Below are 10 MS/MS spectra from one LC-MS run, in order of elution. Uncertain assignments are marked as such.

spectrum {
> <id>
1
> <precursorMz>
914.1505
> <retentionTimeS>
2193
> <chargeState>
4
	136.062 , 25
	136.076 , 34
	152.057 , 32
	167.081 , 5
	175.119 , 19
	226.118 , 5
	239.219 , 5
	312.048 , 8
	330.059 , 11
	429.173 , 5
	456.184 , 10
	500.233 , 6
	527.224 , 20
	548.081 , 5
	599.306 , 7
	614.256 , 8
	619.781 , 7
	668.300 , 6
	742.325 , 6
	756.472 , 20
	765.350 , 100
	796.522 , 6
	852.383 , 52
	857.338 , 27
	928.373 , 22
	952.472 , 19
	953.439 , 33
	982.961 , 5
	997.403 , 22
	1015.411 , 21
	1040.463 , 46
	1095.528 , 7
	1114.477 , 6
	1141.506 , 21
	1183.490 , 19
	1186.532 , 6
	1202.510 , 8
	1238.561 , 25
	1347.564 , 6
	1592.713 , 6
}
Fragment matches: 175.12: y1 +R, 668.30: y5, 765.35: y6 +P, 852.38: y7 +S, 953.44: y8 +T, 1040.46: y9 +S, 1141.51: y10 +T, 1238.56: y11 +P, 619.78: y11 2+, 456.18: b5, 527.22: b6 +A, 614.26: b7 +S, 857.34: b9 +QD, 429.17: b9 2+, 928.37: b10 +A, 1015.41: b11 +S, 1114.48: b12 +V, 982.96: y18-H3PO4 2+, 1095.53: y20-H3PO4 2+, 997.40: b11-H2O, 1183.49: b13-H2O, 226.12: internal PQ, 500.23: internal PQHH, 599.31: internal PQHHV, 136.08: imm(Y)
Potential peptides: {"SGSSHASQDASVSYPQHHVGNLS(+79.97)PTSTSPNSYER via the M+2 peak": 0.95}
Organism: Mus musculus; Precursor neutral mass: 3652.573 Da (M+2 peak); Residues whose order the peaks leave open: S1-H5, Q8-D9, S13-S23, N30-E33

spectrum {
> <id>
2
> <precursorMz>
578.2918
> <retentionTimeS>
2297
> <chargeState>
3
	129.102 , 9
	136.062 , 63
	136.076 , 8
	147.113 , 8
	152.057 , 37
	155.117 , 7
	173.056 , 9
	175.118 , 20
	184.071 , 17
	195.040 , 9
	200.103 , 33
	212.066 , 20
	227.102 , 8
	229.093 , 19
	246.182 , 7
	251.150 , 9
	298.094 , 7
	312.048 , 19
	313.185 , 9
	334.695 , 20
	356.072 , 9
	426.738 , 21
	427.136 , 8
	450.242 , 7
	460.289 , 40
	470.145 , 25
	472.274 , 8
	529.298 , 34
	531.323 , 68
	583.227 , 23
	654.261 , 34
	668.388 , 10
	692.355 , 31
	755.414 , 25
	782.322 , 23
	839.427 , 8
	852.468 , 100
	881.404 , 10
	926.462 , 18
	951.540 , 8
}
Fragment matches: 175.12: y1 +R, 460.29: y4 +VVS, 531.32: y5 +A, 668.39: y6 +H, 334.70: y6 2+, 755.41: y7 +S, 852.47: y8 +P, 426.74: y8 2+, 951.54: y9 +V, 173.06: b1 +(+43.01)-E, 470.15: b3 +C(+57.02)H, 583.23: b4 +L, 654.26: b5 +A, 782.32: b6 +Q, 881.40: b7 +V, 200.10: internal AQ, 251.15: internal HL, 298.09: internal C(+57.02)H, 313.19: internal LAQ, 450.24: internal HLAQ
Potential peptides: {"(+43.01)-EC(+57.02)HLAQVPSHAVVSR": 0.90}
Precursor mass error: +3.5 ppm; Organism: Mus musculus; Precursor neutral mass: 1731.854 Da; Residues whose order the peaks leave open: C2-H3, V12-S14

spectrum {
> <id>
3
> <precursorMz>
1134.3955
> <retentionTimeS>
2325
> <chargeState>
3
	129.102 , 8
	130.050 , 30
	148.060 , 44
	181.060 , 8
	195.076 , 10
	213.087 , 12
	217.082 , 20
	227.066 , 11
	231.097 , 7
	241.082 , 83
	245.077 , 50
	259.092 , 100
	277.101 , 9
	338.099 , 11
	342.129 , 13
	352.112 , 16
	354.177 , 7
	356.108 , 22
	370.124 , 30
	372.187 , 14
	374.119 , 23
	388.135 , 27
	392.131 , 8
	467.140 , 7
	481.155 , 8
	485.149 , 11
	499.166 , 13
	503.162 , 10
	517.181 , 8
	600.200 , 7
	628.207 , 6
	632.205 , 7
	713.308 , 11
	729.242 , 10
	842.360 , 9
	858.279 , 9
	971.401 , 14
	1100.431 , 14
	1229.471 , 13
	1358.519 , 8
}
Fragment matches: 148.06: y1 +E, 277.10: y2 +E, 392.13: y3 +D, 372.19: b3 +KNE, 713.31: b6 +PED, 842.36: b7 +E, 971.40: b8 +E, 1100.43: b9 +E, 1229.47: b10 +E, 1358.52: b11 +E, 130.05: y1-H2O, 259.09: y2-H2O, 374.12: y3-H2O, 503.16: y4-H2O, 632.21: y5-H2O, 354.18: b3-H2O, 217.08: internal ED-CO, 227.07: internal ED-H2O, 245.08: internal ED, 342.13: internal PED, 370.12: internal EEE-H2O, 388.14: internal EEE
Potential peptides: {"KNEPEDEEEEEEEEEEEDDEEEEEDEE via the M+2 peak": 0.90}
Organism: Mus musculus; Precursor neutral mass: 3400.165 Da (M+2 peak); Residues whose order the peaks leave open: K1-E3, P4-D6, E12-E24

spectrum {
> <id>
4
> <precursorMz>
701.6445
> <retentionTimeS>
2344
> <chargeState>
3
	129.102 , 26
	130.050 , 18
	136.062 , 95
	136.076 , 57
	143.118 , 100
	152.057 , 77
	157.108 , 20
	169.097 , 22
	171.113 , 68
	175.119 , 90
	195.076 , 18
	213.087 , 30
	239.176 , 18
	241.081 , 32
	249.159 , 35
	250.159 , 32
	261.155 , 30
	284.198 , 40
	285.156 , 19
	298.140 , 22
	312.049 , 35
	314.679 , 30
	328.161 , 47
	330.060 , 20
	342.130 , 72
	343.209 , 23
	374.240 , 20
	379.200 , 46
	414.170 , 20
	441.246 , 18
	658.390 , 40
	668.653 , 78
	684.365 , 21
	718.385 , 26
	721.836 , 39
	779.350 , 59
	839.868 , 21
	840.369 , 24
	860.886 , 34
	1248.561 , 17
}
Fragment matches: 175.12: y1 +R, 343.21: y3 +PA, 250.16: y4 2+ +R, 314.68: y5 2+ +E, 379.20: y6 2+ +E, 718.39: b6, 157.11: y1-H2O, 668.65: parent-H3PO4 3+, 284.20: internal GLL, 136.08: imm(Y)
Potential peptides: {"RGLLYDS(+79.97)SEEDEERPAR via the M+1 peak": 0.50, "RGLLYDSS(+79.97)EEDEERPAR via the M+1 peak": 0.30, "RGLLY(+79.97)DSSEEDEERPAR via the M+1 peak": 0.05}
Organism: Mus musculus; Precursor neutral mass: 2101.912 Da (M+1 peak)

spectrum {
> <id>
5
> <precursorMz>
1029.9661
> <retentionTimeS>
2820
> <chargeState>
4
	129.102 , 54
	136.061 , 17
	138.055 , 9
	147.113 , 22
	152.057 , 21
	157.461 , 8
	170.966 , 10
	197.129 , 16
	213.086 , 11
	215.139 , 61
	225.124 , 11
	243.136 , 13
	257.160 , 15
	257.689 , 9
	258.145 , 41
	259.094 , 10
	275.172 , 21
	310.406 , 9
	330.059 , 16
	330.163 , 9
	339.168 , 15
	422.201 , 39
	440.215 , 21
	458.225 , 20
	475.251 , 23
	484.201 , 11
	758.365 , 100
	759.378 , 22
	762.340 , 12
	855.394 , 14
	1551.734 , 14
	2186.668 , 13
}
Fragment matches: 147.11: y1 +K, 275.17: y2 +Q, 475.25: y4 +AE, 758.37: y7 +PGE, 243.14: b2 +EI, 458.23: b4 +NT, 129.10: y1-H2O, 257.16: y2-H2O, 258.15: y2-NH3, 225.12: b2-H2O, 339.17: b3-H2O, 440.22: b4-H2O, 215.14: a2, 197.13: internal PV, 259.09: internal EE, 484.20: internal PGEAE
Potential peptides: {"EINTLAEHGDLELDERGDQEEELDRPVSS(+79.97)PGEAEQK via the M+2 peak": 0.50, "EINTLAEHGDLELDERGDQEEELDRPVS(+79.97)SPGEAEQK via the M+2 peak": 0.10}
Precursor neutral mass: 4115.835 Da (M+2 peak)

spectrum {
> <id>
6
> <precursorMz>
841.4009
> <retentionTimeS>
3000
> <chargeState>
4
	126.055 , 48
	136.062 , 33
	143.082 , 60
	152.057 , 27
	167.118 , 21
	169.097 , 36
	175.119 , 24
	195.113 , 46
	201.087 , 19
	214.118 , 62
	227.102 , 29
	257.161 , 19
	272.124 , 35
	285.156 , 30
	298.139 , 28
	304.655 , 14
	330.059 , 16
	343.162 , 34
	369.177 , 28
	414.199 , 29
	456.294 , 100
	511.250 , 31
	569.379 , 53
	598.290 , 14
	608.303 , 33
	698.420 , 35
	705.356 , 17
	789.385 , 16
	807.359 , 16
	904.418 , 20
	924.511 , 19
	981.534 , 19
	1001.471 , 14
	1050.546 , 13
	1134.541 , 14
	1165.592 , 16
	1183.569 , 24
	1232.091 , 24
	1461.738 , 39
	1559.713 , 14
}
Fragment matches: 175.12: y1 +R, 456.29: y4 +PLA, 569.38: y5 +L, 698.42: y6 +E, 924.51: y8 +PE, 981.53: y9 +G, 1559.71: y14, 143.08: b2 +AA, 214.12: b3 +A, 285.16: b4 +A, 414.20: b5 +E, 511.25: b6 +P, 608.30: b7 +P, 705.36: b8 +P, 1165.59: y11-H3PO4, 1461.74: y14-H3PO4, 1134.54: y21-H3PO4 2+, 257.16: a4, 167.12: internal PP-CO, 169.10: internal PA, 195.11: internal PP, 201.09: internal AE, 227.10: internal EP, 272.12: internal AAE, 298.14: internal AEP, 343.16: internal AAAE, 369.18: internal AAEP
Potential peptides: {"AAAAEPPPPPPPPPREDDPAQDS(+79.97)GPEELPLAR via the M+1 peak": 0.98}
Organism: Mus musculus; Precursor neutral mass: 3361.574 Da (M+1 peak); Residues whose order the peaks leave open: P9-D18, P19-S23, P25-E26, P29-A31

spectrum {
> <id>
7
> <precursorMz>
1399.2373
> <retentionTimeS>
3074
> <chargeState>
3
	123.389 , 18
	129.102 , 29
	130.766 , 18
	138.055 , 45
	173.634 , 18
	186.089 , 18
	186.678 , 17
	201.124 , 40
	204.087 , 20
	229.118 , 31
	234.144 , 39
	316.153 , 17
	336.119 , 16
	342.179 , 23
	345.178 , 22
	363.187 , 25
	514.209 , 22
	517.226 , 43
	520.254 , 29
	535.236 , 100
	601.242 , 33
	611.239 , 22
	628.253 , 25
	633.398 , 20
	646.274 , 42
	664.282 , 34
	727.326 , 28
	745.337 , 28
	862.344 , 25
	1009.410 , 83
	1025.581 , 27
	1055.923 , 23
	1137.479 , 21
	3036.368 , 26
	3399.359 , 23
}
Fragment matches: 234.14: y2 +SK, 363.19: y3 +E, 535.24: y5 +GD, 664.28: y6 +E, 229.12: b2 +VE, 316.15: b3 +S, 646.27: b6 +SEN, 745.34: b7 +V, 129.10: y1-H2O, 345.18: y3-H2O, 517.23: y5-H2O, 862.34: y8-H3PO4, 1009.41: y9-H3PO4, 1137.48: y10-H3PO4, 514.21: b5-H2O, 628.25: b6-H2O, 727.33: b7-H2O, 201.12: a2, 186.09: internal NA, 520.25: internal PSPTH
Potential peptides: {"VESSENVPSPTHPPVVINAADDDEDDDDQFS(+79.97)EEGDESK via the M+1 peak": 0.90}
Organism: Mus musculus; Precursor neutral mass: 4194.690 Da (M+1 peak); Residues whose order the peaks leave open: V1-E2, S4-N6, P8-E32, G34-D35, S37-K38

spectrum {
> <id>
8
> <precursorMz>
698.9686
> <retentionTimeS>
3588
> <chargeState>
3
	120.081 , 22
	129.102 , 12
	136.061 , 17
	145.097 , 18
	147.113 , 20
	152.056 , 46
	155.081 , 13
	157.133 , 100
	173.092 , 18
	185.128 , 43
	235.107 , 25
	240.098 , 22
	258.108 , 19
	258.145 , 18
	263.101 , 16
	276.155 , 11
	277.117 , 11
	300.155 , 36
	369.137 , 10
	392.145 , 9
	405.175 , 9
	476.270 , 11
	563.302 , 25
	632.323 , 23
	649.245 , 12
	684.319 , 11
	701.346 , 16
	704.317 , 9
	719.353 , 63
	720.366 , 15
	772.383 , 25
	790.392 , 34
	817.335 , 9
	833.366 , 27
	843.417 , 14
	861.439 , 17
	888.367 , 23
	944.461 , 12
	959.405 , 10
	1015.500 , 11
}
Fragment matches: 147.11: y1 +K, 276.16: y2 +E, 476.27: y4 +SL, 563.30: y5 +S, 817.34: y7 +SS(+79.97), 888.37: y8 +A, 959.41: y9 +A, 185.13: b2 +AL, 300.16: b3 +D, 704.32: b6 +FEQ, 833.37: b7 +E, 129.10: y1-H2O, 258.15: y2-H2O, 632.32: y6-H3PO4, 719.35: y7-H3PO4, 790.39: y8-H3PO4, 157.13: a2, 145.10: internal AT-CO, 155.08: internal AT-H2O, 173.09: internal AT, 235.11: internal DF-CO, 240.10: internal EQ-H2O, 258.11: internal EQ, 263.10: internal DF, 277.12: internal FE, 392.15: internal DFE, 405.18: internal FEQ, 120.08: imm(F)
Potential peptides: {"ALDFEQEMATAASS(+79.97)SSLEK": 0.85, "ALDFEQEMATAAS(+79.97)SSSLEK": 0.05, "ALDFEQEMATAASSS(+79.97)SLEK": 0.05}
Precursor mass error: -1.2 ppm; Precursor neutral mass: 2093.884 Da; Residues whose order the peaks leave open: A1-L2, F4-Q6, M8-T10, S13-S14, S16-L17

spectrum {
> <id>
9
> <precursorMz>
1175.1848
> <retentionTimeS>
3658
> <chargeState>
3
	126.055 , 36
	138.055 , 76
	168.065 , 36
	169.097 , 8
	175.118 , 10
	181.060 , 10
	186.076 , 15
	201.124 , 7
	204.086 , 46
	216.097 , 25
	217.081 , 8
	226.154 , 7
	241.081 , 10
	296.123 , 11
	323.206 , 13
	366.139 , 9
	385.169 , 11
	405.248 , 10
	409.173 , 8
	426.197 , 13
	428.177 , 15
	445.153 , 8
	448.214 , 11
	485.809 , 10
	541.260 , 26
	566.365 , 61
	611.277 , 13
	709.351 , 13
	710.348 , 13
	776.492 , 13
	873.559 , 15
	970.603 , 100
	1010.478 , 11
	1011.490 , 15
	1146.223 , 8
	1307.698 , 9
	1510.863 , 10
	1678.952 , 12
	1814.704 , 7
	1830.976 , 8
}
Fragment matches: 566.37: y5, 776.49: y7 +PL, 873.56: y8 +P, 970.60: y9 +P, 485.81: y9 2+, 1510.86: y14, 1678.95: y16 +PA, 216.10: b2 +SQ, 226.15: y2-H2O, 323.21: internal PPK, 385.17: internal APSE, 405.25: internal IPPP, 428.18: internal PSEN, 445.15: internal DDVD, 541.26: internal PSENI
Potential peptides: {"SQLS(+79.97)DS(+79.97)DDDYDDVDIPAPSENIPPPLPPKPK via the M+2 peak": 0.30, "SQLS(+79.97)DSDDDY(+79.97)DDVDIPAPSENIPPPLPPKPK via the M+2 peak": 0.10, "S(+79.97)QLS(+79.97)DSDDDYDDVDIPAPSENIPPPLPPKPK via the M+2 peak": 0.05, "SQLSDS(+79.97)DDDY(+79.97)DDVDIPAPSENIPPPLPPKPK via the M+2 peak": 0.05}
Precursor neutral mass: 3522.533 Da (M+2 peak)

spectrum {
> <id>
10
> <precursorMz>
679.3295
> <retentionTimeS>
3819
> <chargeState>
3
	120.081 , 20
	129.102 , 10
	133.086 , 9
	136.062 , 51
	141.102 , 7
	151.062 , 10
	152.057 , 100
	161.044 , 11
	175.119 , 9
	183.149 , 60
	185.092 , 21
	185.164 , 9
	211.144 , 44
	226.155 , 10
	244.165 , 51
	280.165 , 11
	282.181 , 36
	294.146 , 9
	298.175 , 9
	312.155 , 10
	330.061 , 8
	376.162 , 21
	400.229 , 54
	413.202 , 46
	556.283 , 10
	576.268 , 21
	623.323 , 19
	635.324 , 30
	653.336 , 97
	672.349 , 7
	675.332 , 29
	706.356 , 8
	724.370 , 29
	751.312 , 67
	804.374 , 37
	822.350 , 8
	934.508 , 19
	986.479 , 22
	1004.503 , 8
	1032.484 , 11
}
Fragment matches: 175.12: y1 +R, 400.23: y3 +PQ, 751.31: y6 +PSS(+79.97), 376.16: y6 2+, 822.35: y7 +A, 1032.48: y9 +PL, 185.09: b2 +PS, 298.18: b3 +L, 413.20: b4 +D, 576.27: b5 +Y, 675.33: b6 +V, 804.37: b7 +E, 556.28: y5-H3PO4, 653.34: y6-H3PO4, 724.37: y7-H3PO4, 934.51: y9-H3PO4, 280.17: b3-H2O, 986.48: b9-H2O, 183.15: internal PL-CO, 211.14: internal PL, 282.18: internal PLA
Potential peptides: {"PSLDYVELSPLAPSS(+79.97)PQR": 0.85, "PSLDYVELSPLAPS(+79.97)SPQR": 0.15}
Precursor mass error: +0.2 ppm; Organism: Mus musculus; Precursor neutral mass: 2034.967 Da; Residues whose order the peaks leave open: P1-S2, L8-S9, P10-L11, P13-S15, P16-Q17

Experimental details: Sample source (organism): Mus musculus. Recorded for this sample: material: CD11b+ myeloid bone marrow cells; genotype: Ptpn11 D61G heterozygous; time: 2 h; medium: serum-free medium; extract: TiO2-enriched phosphopeptides. The sample was digested using trypsin. Instrument of acquisition: Q Exactive.